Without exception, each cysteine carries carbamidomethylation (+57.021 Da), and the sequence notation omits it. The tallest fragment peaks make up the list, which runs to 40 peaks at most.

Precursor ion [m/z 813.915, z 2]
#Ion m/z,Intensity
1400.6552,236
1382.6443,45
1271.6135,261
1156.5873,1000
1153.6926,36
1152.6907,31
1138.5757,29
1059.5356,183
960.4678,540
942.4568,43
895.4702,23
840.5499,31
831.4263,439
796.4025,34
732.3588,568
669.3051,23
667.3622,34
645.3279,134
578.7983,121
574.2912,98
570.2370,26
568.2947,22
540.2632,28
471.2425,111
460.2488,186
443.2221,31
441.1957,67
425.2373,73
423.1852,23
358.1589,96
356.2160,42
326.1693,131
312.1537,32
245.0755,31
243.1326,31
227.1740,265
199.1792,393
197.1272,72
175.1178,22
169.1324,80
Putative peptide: LLEDPVEVSANPSTR
ID confidence: 99%
Monoisotopic mass: 1625.8261 Da
Share of listed intensity explained: 97%
Bond coverage: 11 of 14
Neutral mass: 1625.815 Da
Residues whose order the peaks leave open: P12-T14
Ions assigned: 169.1324: internal-PV-CO | 175.1178: y1 | 197.1272: internal-PV | 199.1792: a2 | 227.1740: b2 | 243.1326: internal-LE | 245.0755: internal-ED | 312.1537: internal-DPV | 326.1693: internal-PVE | 356.2160: b3 | 358.1589: internal-LED | 425.2373: internal-PVEV | 441.1957: internal-EDPV | 443.2221: y4-NH3 | 460.2488: y4 | 471.2425: b4 | 568.2947: b5 | 574.2912: y5 | 578.7983: y11++ | 645.3279: y6 | 667.3622: b6 | 732.3588: y7 | 796.4025: b7 | 831.4263: y8 | 895.4702: b8 | 942.4568: y9-H2O | 960.4678: y9 | 1059.5356: y10 | 1138.5757: y11-H2O | 1156.5873: y11 | 1271.6135: y12 | 1382.6443: y13-H2O | 1400.6552: y13

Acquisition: Protease: trypsin. Measured on Orbitrap Fusion Lumos (HCD).